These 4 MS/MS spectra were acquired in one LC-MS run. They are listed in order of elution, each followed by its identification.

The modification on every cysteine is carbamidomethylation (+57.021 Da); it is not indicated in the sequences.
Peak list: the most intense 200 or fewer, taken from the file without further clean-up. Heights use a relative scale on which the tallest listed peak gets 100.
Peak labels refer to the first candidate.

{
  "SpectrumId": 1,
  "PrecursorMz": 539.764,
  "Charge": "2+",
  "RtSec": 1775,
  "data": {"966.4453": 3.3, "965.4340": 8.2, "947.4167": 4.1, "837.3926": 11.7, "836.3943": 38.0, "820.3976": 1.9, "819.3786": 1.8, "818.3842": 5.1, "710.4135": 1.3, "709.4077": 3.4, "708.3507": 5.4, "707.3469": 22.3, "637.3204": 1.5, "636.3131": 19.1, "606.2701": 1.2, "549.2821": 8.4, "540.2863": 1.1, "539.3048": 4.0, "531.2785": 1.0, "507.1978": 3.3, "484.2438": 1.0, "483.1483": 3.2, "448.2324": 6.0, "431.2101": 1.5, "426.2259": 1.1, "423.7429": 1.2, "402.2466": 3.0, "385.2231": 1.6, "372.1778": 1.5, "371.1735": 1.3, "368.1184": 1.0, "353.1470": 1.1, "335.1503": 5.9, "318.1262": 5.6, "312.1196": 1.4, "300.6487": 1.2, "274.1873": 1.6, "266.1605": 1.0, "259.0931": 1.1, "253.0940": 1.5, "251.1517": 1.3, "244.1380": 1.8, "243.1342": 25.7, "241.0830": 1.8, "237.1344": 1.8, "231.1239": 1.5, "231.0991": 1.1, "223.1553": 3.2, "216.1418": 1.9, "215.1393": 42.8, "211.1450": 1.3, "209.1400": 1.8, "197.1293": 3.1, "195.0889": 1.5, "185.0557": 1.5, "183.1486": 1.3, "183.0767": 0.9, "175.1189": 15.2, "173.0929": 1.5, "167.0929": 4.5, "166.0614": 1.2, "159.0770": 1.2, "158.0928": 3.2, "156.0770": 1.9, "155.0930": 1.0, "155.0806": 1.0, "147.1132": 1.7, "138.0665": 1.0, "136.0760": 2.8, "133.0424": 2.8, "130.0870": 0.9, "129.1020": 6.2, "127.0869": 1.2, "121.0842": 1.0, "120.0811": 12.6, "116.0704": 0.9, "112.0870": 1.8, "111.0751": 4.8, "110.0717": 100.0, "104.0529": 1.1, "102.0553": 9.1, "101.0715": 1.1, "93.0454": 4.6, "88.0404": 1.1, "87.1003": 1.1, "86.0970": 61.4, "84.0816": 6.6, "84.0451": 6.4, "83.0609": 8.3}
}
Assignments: 147.1132 (y1+) | 707.3469 (y5+) | 836.3943 (y6+) | 965.4340 (y7+) | 243.1342 (b2+) | 372.1778 (b3+) | 129.1020 (y1-H2O+) | 130.0870 (y1-NH3+) | 818.3842 (y6-H2O+) | 947.4167 (y7-H2O+) | 215.1393 (a2+) | 231.0991 (internal EE-CO) | 241.0830 (internal EE-H2O) | 259.0931 (internal EE) | 84.0451 (imm(E-H2O)) | 84.0816 (imm(K-NH3)) | 86.0970 (imm(L/I)) | 101.0715 (imm(Q)) | 102.0553 (imm(E)) | 104.0529 (imm(M)) | 87.1003 (imm(L/I) iso1) | 216.1418 (a2+ iso1) | 244.1380 (b2+ iso1) | 708.3507 (y5+ iso1) | 837.3926 (y6+ iso1) | 966.4453 (y7+ iso1)
Candidate peptides:
* LEEK[Carbamyl]NM[Oxidation]QK (high)

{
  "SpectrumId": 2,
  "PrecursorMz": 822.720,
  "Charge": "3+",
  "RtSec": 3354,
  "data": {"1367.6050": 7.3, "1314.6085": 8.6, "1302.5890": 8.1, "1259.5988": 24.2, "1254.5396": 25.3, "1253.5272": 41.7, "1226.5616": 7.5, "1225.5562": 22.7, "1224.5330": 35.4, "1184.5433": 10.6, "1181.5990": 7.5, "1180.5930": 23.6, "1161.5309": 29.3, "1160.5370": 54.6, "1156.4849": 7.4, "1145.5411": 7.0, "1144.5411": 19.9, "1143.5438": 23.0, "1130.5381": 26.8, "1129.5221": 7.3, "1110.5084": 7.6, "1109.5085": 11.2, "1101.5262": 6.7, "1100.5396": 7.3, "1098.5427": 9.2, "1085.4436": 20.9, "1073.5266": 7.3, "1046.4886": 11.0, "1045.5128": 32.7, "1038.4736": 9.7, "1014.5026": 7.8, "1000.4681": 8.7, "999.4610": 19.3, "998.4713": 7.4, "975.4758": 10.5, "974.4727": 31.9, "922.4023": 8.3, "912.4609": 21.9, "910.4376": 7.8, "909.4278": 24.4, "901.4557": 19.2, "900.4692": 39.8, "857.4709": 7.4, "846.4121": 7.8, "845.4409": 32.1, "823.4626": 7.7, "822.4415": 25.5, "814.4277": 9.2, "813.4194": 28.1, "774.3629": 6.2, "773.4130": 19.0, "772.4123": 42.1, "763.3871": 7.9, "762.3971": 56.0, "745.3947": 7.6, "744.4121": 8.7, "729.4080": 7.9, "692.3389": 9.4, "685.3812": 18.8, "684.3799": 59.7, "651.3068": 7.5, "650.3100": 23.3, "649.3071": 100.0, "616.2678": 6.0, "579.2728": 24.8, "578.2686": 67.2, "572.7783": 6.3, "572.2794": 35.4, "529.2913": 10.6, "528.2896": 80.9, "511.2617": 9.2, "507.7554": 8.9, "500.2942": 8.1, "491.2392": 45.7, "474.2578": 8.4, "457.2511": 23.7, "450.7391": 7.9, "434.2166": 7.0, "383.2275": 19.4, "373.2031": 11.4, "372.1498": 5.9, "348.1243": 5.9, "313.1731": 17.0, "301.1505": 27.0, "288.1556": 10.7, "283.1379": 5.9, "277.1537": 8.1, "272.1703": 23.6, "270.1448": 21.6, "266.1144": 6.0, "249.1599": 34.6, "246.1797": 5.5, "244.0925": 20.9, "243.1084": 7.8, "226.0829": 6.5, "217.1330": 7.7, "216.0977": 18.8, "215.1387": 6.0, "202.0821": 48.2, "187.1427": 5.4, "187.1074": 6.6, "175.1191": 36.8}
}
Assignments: 175.1191 (y1+) | 434.2166 (y3+) | 491.2392 (y4+) | 578.2686 (y5+) | 649.3071 (y6+) | 762.3971 (y7+) | 909.4278 (y8+) | 1038.4736 (y9+) | 1109.5085 (y10+) | 1224.5330 (y11+) | 457.2511 (b3+) | 528.2896 (b4+) | 313.1731 (b5++) | 772.4123 (b6+) | 900.4692 (b7+) | 450.7391 (b7++) | 1014.5026 (b8+) | 507.7554 (b8++) | 1143.5438 (b9+) | 572.2794 (b9++) | 974.4727 (y9-CH4SO+) | 1045.5128 (y10-CH4SO+) | 1160.5370 (y11-CH4SO+) | 1259.5988 (y12-CH4SO+) | 511.2617 (b4-NH3+) | 500.2942 (a4+) | 744.4121 (a6+) | 216.0977 (internal ASG) | 226.0829 (internal NE-H2O) | 243.1084 (internal QN) | 244.0925 (internal NE) | 283.1379 (internal K[Carbamyl]E-H2O) | 301.1505 (internal K[Carbamyl]E) | 348.1243 (internal AEM[Oxidation]) | 372.1498 (internal QNE) | 616.2678 (internal PFQNE) | 529.2913 (b4+ iso1) | 572.7783 (b9++ iso1) | 579.2728 (y5+ iso1) | 650.3100 (y6+ iso1) | 773.4130 (b6+ iso1) | 910.4376 (y8+ iso1) | 975.4758 (y9-CH4SO+ iso1) | 1110.5084 (y10+ iso1) | 1144.5411 (b9+ iso1) | 1145.5411 (b9+ iso2) | 1161.5309 (y11-CH4SO+ iso1)
Candidate peptides:
* RK[Carbamyl]EAPFQNEVDAEM[Oxidation]LASGCVR (high)

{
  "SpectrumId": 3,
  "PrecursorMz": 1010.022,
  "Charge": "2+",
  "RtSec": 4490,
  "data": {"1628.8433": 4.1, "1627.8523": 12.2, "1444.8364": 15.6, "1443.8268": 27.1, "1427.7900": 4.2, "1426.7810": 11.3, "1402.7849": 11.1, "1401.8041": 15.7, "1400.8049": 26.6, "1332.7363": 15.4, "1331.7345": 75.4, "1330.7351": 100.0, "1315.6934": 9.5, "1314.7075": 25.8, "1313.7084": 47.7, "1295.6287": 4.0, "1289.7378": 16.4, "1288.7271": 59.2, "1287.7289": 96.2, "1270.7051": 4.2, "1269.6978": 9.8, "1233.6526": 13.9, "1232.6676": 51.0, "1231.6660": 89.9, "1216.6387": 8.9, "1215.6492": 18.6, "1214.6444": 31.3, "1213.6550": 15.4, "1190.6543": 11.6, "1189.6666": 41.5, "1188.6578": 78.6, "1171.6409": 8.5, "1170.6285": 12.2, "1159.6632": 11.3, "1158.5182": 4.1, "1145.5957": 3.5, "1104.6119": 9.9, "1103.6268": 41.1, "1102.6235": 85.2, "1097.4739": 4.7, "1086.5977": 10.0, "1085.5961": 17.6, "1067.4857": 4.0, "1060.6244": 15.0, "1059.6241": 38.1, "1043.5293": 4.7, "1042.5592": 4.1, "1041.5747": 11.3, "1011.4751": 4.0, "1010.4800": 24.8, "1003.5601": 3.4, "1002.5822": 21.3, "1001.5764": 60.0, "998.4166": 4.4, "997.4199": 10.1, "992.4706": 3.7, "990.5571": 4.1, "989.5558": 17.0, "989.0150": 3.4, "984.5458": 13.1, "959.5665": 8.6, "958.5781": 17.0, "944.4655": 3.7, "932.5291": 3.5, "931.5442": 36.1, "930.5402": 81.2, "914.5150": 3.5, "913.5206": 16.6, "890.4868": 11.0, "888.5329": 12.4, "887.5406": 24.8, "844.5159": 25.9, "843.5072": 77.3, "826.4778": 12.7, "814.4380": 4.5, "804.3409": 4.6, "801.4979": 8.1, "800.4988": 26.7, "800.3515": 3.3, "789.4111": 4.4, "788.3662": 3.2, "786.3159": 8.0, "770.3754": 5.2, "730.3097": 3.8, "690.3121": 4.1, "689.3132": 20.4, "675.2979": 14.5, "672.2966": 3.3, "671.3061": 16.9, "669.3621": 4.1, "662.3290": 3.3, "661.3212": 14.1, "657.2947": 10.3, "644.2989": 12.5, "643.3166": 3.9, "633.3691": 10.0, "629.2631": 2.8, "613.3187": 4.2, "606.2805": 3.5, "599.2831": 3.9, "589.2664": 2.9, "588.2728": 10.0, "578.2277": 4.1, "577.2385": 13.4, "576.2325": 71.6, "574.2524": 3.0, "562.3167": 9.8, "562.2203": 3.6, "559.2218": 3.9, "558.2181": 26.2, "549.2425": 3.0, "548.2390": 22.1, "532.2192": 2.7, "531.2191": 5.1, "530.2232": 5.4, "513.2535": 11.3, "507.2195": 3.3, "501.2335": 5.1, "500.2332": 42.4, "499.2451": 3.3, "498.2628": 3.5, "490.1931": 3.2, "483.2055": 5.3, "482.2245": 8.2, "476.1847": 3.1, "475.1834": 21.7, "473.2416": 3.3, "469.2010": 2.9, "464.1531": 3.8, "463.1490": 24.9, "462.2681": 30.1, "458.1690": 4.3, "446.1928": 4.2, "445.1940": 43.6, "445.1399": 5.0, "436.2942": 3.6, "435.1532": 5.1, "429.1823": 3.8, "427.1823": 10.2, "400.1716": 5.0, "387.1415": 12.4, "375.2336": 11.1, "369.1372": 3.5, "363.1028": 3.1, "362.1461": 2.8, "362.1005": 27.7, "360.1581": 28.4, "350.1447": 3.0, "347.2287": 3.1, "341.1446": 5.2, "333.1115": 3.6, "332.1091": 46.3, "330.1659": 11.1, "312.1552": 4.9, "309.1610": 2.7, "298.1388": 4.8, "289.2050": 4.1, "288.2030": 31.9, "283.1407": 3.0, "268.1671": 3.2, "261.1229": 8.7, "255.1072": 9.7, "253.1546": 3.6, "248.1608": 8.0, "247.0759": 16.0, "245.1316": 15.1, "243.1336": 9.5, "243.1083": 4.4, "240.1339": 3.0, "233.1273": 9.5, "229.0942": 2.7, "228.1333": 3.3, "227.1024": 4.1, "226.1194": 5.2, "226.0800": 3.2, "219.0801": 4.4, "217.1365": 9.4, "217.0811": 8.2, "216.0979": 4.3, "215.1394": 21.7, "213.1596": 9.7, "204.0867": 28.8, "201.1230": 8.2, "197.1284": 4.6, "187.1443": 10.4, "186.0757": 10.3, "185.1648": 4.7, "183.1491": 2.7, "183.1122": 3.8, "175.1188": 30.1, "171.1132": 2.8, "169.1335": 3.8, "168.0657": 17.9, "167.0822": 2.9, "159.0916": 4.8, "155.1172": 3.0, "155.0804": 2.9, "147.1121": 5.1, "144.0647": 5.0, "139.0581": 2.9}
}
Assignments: 175.1188 (y1+) | 288.2030 (y2+) | 375.2336 (y3+) | 462.2681 (y4+) | 633.3691 (y5+) | 843.5072 (y7+) | 930.5402 (y8+) | 1001.5764 (y9+) | 1102.6235 (y10+) | 1231.6660 (y11+) | 1330.7351 (y12+) | 1443.8268 (y13+) | 215.1394 (b2+) | 330.1659 (b3+) | 445.1940 (b4+) | 576.2325 (b5+) | 689.3132 (b6+) | 826.4778 (y7-NH3+) | 913.5206 (y8-NH3+) | 984.5458 (y9-NH3+) | 1085.5961 (y10-NH3+) | 1213.6550 (y11-H2O+) | 1214.6444 (y11-NH3+) | 1313.7084 (y12-NH3+) | 1426.7810 (y13-NH3+) | 197.1284 (b2-H2O+) | 312.1552 (b3-H2O+) | 427.1823 (b4-H2O+) | 558.2181 (b5-H2O+) | 671.3061 (b6-H2O+) | 770.3754 (b7-H2O+) | 187.1443 (a2+) | 548.2390 (a5+) | 661.3212 (a6+) | 183.1122 (internal SI-H2O) | 185.1648 (internal IV-CO) | 201.1230 (internal SI) | 213.1596 (internal IV) | 217.0811 (internal TD) | 217.1365 (internal MI-CO) | 219.0801 (internal DM-CO) | 245.1316 (internal MI) | 247.0759 (internal DM) | 332.1091 (internal TDD) | 360.1581 (internal DMI) | 362.1005 (internal DDM) | 463.1490 (internal TDDM) | 473.2416 (internal MIVE) | 475.1834 (internal DDMI) | 289.2050 (y2+ iso1) | 333.1115 (internal TDD iso1) | 363.1028 (internal DDM iso1) | 446.1928 (b4+ iso1) | 464.1531 (internal TDDM iso1) | 476.1847 (internal DDMI iso1) | 549.2425 (a5+ iso1) | 559.2218 (b5-H2O+ iso1) | 577.2385 (b5+ iso1) | 662.3290 (a6+ iso1) | 690.3121 (b6+ iso1) | 844.5159 (y7+ iso1) | 931.5442 (y8+ iso1) | 1002.5822 (y9+ iso1) | 1086.5977 (y10-NH3+ iso1) | 1103.6268 (y10+ iso1) | 1215.6492 (y11-NH3+ iso1) | 1232.6676 (y11+ iso1) | 1314.7075 (y12-NH3+ iso1) | 1331.7345 (y12+ iso1) | 1332.7363 (y12+ iso2) | 1427.7900 (y13-NH3+ iso1) | 1444.8364 (y13+ iso1)
Candidate peptides:
* LTDDMIVETASPLK[Carbamyl]SSIR (high)

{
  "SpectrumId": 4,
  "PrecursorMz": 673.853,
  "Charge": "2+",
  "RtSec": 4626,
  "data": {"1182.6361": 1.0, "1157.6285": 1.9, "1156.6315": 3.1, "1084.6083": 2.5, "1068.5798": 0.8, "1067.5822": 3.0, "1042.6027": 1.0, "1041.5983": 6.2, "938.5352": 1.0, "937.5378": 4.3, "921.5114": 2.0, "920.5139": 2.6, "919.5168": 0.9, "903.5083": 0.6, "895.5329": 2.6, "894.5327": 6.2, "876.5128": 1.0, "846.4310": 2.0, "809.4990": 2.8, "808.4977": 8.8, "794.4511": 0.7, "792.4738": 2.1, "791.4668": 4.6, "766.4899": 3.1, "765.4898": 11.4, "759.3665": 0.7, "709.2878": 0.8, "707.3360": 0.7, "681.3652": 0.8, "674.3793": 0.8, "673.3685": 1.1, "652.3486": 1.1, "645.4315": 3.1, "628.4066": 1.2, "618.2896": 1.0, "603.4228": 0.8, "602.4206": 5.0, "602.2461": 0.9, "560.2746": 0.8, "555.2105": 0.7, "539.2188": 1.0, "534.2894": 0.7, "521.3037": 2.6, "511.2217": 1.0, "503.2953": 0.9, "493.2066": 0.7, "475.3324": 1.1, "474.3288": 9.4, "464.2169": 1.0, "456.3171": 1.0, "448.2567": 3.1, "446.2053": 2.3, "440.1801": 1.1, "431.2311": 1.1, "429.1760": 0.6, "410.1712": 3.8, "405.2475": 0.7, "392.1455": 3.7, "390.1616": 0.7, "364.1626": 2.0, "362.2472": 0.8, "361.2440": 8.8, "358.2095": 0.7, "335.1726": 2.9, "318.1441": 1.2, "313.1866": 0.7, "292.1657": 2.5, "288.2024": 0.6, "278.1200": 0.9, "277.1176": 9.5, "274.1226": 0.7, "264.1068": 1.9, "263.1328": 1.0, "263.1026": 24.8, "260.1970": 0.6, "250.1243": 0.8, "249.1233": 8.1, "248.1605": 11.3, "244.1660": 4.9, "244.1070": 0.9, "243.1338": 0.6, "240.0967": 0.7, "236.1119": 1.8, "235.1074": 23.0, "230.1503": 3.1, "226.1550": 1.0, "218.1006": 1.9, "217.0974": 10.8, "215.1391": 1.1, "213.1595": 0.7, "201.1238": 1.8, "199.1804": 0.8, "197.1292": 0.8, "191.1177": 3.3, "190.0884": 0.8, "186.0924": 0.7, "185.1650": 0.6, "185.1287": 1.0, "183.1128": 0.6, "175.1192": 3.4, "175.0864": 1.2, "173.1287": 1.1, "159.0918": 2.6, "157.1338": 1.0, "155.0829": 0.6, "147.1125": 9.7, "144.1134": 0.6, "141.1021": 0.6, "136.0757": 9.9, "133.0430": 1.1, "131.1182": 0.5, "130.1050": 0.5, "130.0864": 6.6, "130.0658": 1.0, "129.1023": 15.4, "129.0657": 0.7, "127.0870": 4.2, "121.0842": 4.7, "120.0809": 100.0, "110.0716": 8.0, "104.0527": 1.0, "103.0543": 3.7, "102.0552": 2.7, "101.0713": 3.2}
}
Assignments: 147.1125 (y1+) | 248.1605 (y2+) | 361.2440 (y3+) | 474.3288 (y4+) | 645.4315 (y5+) | 808.4977 (y6+) | 937.5378 (y7+) | 1084.6083 (y8+) | 263.1026 (b2+) | 410.1712 (b3+) | 539.2188 (b4+) | 129.1023 (y1-H2O+) | 130.0864 (y1-NH3+) | 230.1503 (y2-H2O+) | 456.3171 (y4-H2O+) | 628.4066 (y5-NH3+) | 791.4668 (y6-NH3+) | 919.5168 (y7-H2O+) | 920.5139 (y7-NH3+) | 1067.5822 (y8-NH3+) | 534.2894 (y8-NH3++) | 235.1074 (a2+) | 511.2217 (a4+) | 197.1292 (internal LT-H2O) | 215.1391 (internal LT) | 249.1233 (internal FE-CO) | 277.1176 (internal FE) | 335.1726 (internal YK[Carbamyl]) | 392.1455 (internal DFE) | 440.1801 (internal FEY) | 446.2053 (internal EYK[Carbamyl]-H2O) | 448.2567 (internal YK[Carbamyl]L) | 464.2169 (internal EYK[Carbamyl]) | 555.2105 (internal DFEY) | 102.0552 (imm(E)) | 120.0809 (imm(F)) | 136.0757 (imm(Y)) | 121.0842 (imm(F) iso1) | 130.1050 (y1-H2O+ iso1) | 236.1119 (a2+ iso1) | 250.1243 (internal FE-CO iso1) | 264.1068 (b2+ iso1) | 278.1200 (internal FE iso1) | 362.2472 (y3+ iso1) | 475.3324 (y4+ iso1) | 792.4738 (y6-NH3+ iso1) | 809.4990 (y6+ iso1) | 921.5114 (y7-NH3+ iso1) | 938.5352 (y7+ iso1) | 1068.5798 (y8-NH3+ iso1)
Candidate peptides:
* FDFEYK[Carbamyl]LLTK (high)

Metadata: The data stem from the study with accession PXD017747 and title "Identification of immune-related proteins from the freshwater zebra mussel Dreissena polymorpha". Species of origin: Dreissena polymorpha. The digestion used trypsin. Instrument | Q Exactive HF.